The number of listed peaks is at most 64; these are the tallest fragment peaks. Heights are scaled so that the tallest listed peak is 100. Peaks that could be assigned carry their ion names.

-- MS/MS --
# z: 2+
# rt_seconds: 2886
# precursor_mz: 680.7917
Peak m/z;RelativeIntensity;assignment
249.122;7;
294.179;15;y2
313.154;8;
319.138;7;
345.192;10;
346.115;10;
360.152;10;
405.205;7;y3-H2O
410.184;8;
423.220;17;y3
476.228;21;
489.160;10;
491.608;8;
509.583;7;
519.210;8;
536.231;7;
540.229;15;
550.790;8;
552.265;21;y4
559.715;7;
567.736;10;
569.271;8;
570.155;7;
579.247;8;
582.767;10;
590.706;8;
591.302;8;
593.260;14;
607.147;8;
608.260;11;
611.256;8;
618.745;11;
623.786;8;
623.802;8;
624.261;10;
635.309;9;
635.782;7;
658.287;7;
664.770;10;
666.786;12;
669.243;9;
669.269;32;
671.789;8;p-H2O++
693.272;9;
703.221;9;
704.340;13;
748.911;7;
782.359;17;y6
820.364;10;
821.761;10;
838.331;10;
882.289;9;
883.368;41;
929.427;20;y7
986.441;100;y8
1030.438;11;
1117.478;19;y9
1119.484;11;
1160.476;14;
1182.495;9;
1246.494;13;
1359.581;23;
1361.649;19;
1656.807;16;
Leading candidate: NEMGFTEEEFK (confidence 99%)
Modifications: none
Calculated mass: 1359.5653 Da
Intensity explained: 27%
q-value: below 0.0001
From protein: Adenosine deaminase (ADA, P56658)
Neutral mass: 1359.569 Da
Order not shown by the fragments: N1-E2, T6-E7, F10-K11

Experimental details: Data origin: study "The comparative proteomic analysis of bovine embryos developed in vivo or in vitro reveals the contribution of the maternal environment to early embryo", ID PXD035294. Derived from Bos taurus. Sample details: material: pool of 4 embryos; time: 4-6 cell stage. Cleavage enzyme: trypsin. Recorded on timsTOF.